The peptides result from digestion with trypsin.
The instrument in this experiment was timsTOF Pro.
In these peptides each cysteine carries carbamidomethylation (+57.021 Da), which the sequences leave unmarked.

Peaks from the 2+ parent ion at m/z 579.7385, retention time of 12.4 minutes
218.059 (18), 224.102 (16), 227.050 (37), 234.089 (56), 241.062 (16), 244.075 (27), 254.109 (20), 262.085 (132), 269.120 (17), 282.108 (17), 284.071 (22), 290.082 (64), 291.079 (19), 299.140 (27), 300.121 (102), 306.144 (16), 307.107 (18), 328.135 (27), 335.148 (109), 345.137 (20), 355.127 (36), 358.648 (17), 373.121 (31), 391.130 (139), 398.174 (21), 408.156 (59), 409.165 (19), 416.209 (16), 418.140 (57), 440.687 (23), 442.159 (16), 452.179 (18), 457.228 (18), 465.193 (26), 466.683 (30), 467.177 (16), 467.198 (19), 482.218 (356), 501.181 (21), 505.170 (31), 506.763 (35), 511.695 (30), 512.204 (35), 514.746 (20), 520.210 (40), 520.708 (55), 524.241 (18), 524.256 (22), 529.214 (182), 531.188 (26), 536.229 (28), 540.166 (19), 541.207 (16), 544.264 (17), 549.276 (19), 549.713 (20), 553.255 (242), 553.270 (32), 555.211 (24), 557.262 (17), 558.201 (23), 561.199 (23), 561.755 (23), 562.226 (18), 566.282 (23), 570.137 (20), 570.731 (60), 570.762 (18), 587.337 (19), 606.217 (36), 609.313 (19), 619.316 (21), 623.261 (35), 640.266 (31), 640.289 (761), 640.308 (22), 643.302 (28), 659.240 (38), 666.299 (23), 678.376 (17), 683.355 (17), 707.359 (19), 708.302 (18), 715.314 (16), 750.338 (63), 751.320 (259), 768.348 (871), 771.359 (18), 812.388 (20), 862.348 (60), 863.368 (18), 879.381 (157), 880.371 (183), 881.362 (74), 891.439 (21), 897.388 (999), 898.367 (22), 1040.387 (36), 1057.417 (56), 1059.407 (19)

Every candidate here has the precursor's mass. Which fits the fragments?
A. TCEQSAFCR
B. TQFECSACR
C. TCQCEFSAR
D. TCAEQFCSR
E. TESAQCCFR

A = TCEQSAFCR.

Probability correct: 99%
Annotation: 234.089 [a2] | 244.075 [b2-H2O] | 262.085 [b2] | 290.082 [internal CE] | 306.144 [internal SAF] | 335.148 [y2] | 373.121 [b3-H2O] | 391.130 [b3] | 418.140 [internal CEQ] | 440.687 [y7-NH3^2+] | 465.193 [y3-NH3] | 482.218 [y3] | 501.181 [b4-H2O] | 505.170 [internal CEQS] | 520.210 [y8-H2O^2+] | 529.214 [y8^2+] | 536.229 [y4-NH3] | 553.255 [y4] | 570.731 [p-H2O^2+] | 606.217 [b5] | 623.261 [y5-NH3] | 640.289 [y5] | 659.240 [b6-H2O] | 750.338 [y6-H2O] | 751.320 [y6-NH3] | 768.348 [y6] | 879.381 [y7-H2O] | 880.371 [y7-NH3] | 897.388 [y7] | 1040.387 [y8-NH3] | 1057.417 [y8]